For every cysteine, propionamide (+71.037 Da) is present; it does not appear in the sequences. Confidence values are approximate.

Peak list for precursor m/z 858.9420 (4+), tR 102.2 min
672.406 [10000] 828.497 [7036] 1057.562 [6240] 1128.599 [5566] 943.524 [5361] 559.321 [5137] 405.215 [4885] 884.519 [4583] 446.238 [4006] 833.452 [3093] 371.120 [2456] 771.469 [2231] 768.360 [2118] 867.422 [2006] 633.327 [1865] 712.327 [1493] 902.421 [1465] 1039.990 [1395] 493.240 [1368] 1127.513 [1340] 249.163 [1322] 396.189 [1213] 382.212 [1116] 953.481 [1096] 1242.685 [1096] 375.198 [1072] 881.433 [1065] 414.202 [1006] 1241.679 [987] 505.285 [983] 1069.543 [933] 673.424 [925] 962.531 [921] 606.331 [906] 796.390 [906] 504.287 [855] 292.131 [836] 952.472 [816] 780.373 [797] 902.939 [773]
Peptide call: LYQVEYAMEAIGHAGTCLGILANDGVLLAAER
Confidence in the match: near certain
Mods: only the fixed ones
Monoisotopic mass: 3431.7217 Da
Intensity explained: 71%
Bonds covered: 17 of 31
Precursor neutral mass: 3431.739 Da
Assignments: 249.16 (a2) | 292.13 (int. YQ) | 375.20 (y3) | 405.22 (b3) | 414.20 (int. LAND) | 446.24 (y4) | 504.29 (b4) | 559.32 (y5) | 633.33 (b5) | 672.41 (y6) | 771.47 (y7) | 780.37 (b14-NH3²⁺) | 796.39 (b6) | 828.50 (y8) | 867.42 (b7) | 943.52 (y9) | 1039.99 (b19²⁺) | 1057.56 (y10) | 1127.51 (b9) | 1128.60 (y11) | 1241.68 (y12) | 1242.69 (y12 isotope)

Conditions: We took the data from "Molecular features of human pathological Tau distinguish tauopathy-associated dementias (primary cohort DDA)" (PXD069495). Biological source: Homo sapiens. Enzymatic digestion was performed using trypsin. The measurements were made on timsTOF Pro.